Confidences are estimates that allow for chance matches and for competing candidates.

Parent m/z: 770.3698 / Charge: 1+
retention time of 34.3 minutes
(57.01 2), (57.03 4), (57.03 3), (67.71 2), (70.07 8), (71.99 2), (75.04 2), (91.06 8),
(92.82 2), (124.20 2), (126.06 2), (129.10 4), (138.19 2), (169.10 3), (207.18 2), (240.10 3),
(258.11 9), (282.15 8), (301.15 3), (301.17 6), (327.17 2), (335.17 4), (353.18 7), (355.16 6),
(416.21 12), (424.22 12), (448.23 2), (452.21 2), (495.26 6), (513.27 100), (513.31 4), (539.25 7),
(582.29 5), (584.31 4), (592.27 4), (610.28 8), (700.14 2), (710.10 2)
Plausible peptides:
1) GEAPPSAAA (fair)
2) GAEPPSAAA (speculative)
The evidence is split between these peptides.
Fragment matches for the leading candidate:
P immonium	70.07
internal AP	169.10
b3	258.11
internal PPS	282.15
y4-18	301.15
a4	327.17
internal APPS	353.18
b4	355.16
y5	416.21
a5	424.22
b5	452.21
y6-18	495.26
y6	513.27
b6	539.25
a7	582.29
y7	584.31
b7-18	592.27
b7	610.28

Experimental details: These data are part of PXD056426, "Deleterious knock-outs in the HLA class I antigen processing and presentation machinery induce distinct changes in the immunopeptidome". The origin of the sample is Homo sapiens. Conditions of this sample: strain: HAP1; material: cultured cells; extract: HLA class I immunopeptides (W6/32 immunoprecipitation). The peptides were analyzed without enzymatic digestion. Instrument: Q Exactive HF; fragmentation: HCD.